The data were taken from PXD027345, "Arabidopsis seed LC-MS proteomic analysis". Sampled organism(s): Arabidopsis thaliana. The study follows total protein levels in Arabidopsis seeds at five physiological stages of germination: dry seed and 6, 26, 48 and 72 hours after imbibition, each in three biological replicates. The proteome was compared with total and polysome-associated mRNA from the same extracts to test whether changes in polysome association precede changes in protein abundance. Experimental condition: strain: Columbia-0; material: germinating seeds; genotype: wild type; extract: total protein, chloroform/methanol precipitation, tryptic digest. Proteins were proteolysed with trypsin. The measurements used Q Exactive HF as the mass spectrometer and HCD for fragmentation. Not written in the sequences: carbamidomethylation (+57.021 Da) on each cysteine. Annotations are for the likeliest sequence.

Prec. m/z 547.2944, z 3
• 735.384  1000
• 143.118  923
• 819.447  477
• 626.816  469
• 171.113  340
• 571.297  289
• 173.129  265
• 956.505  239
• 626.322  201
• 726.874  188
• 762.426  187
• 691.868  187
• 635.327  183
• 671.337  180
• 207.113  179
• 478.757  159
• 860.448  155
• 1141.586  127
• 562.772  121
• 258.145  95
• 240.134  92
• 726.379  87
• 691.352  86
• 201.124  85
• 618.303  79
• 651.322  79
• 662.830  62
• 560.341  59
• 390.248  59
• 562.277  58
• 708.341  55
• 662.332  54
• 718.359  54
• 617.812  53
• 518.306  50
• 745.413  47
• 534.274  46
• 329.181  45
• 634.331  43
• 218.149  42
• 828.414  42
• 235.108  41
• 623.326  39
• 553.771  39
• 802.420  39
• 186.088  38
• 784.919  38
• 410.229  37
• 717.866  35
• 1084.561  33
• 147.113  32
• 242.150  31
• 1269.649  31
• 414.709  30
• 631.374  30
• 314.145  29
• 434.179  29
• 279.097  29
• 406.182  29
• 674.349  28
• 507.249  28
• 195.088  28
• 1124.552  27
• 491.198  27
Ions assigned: 735.384 = y13++, 143.118 = a2, 819.447 = y7, 626.816 = y11-NH3++, 171.113 = b2, 571.297 = y10++, 173.129 = int. SL-CO, 956.505 = y8, 626.322 = y11-H2O++, 726.874 = y13-NH3++, 762.426 = y6, 691.868 = y12++, 635.327 = y11++, 478.757 = y8++, 1141.586 = y10, 258.145 = b3, 240.134 = b3-H2O, 726.379 = y13-H2O++, 201.124 = int. SL, 390.248 = y3, 518.306 = y4, 534.274 = y9-NH3++, 329.181 = int. SLQ, 802.420 = y7-NH3, 186.088 = int. QG, 784.919 = y14++, 410.229 = y7++, 1084.561 = y9, 147.113 = y1, 242.150 = int. LQ, 1269.649 = y11, 314.145 = int. QGQ, 195.088 = int. HG, 1124.552 = y10-NH3
ID: AVSLQGQHGPFQSRK - confident
Monoisotopic mass: 1638.8590 Da
Bond coverage: 12 of 14
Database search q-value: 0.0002
Residues whose order the peaks leave open: P10-F11, S13-R14